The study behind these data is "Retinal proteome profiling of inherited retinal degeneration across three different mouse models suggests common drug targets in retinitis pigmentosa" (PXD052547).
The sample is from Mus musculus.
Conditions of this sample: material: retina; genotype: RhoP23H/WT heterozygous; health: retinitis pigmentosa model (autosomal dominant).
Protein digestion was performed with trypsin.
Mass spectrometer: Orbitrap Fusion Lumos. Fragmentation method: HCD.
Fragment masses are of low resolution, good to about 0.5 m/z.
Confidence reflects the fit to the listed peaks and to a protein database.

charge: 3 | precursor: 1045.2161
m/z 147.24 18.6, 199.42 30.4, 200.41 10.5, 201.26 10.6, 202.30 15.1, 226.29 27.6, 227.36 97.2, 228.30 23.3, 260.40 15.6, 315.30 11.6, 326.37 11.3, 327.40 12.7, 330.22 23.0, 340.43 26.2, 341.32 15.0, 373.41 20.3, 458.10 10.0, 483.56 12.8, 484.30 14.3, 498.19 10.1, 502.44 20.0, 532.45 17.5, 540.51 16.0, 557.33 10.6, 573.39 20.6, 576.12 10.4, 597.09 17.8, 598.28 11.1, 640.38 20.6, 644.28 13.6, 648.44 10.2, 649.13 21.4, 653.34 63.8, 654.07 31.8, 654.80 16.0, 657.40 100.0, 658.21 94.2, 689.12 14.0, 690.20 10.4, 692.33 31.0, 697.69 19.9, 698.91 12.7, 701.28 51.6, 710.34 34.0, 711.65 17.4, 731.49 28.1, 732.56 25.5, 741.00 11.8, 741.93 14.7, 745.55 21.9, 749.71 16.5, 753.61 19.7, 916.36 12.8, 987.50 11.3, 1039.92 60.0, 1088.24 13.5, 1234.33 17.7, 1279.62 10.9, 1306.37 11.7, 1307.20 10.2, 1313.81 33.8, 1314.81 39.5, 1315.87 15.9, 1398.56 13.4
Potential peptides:
1) LLIPERDPLEEIAENSPQTAANSAAELLK selected as M+1 [doubtful, 35%]
2) LLIPERDPLEEIAEN[Deamidated]SPQTAANSAAELLK [doubtful, 25%]
3) LLIPERDPLEEIAENSPQ[Deamidated]TAANSAAELLK [doubtful, 15%]
4) LLIPER[Deamidated]DPLEEIAENSPQTAANSAAELLK [doubtful, 5%]
5) something unlisted [doubtful, 20%]
Precursor neutral mass: 3132.626 Da (M+1 peak)
What each peak is for the first candidate:
y1+ 147.24
a2+ 199.42
b2+ 227.36
y2+ 260.40
b3+ 340.43
y3+ 373.41
y4+ 502.44
y5+ 573.39
b11++ 653.34
y13++ 657.40
y14++ 701.28
b12++ 710.34
y7+ 731.49
b13++ 745.55
y10+ 987.50
y13+ 1313.81